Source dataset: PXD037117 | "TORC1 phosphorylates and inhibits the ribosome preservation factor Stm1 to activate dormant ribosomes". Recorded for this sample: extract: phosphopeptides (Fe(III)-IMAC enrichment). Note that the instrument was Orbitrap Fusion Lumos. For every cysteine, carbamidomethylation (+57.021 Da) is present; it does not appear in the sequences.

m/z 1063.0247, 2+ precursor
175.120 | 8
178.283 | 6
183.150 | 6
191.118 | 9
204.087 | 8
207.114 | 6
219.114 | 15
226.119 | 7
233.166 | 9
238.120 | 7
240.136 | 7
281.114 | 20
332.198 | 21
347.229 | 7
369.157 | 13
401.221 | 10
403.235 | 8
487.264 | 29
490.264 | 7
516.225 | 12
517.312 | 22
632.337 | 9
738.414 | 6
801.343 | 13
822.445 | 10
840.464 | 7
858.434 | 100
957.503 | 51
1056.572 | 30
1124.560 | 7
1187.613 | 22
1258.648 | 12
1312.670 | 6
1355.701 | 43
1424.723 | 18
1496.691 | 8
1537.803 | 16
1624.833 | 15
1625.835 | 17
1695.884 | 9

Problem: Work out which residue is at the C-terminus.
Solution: Arginine, i.e. R.

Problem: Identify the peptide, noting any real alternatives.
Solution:
#1 AFLASLS[Phospho]PAMVVPEDQLTR, probability 0.99

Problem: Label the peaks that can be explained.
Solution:
175.120 → y1
191.118 → a2
219.114 → b2
332.198 → b3
401.221 → int(AMVV)
403.235 → b4
490.264 → b5
517.312 → y4
632.337 → y5
840.464 → b9-H3PO4
858.434 → y7
957.503 → y8
1056.572 → y9
1187.613 → y10
1258.648 → y11
1355.701 → y12
1424.723 → y13-H3PO4
1537.803 → y14-H3PO4
1624.833 → y15-H3PO4
1625.835 → y15-H3PO4 isotope
1695.884 → y16-H3PO4

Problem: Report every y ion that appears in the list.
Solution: y1, y4, y5, y7, y8, y9, y10, y11 and y12.

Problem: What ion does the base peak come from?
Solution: What appears at m/z 858.434 is y7, namely the last 7 residues (PEDQLTR), charge 1+.

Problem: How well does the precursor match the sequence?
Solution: Expected m/z 1063.0236; deviation +1.0 ppm.

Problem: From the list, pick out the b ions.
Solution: b2, b3, b4 and b5.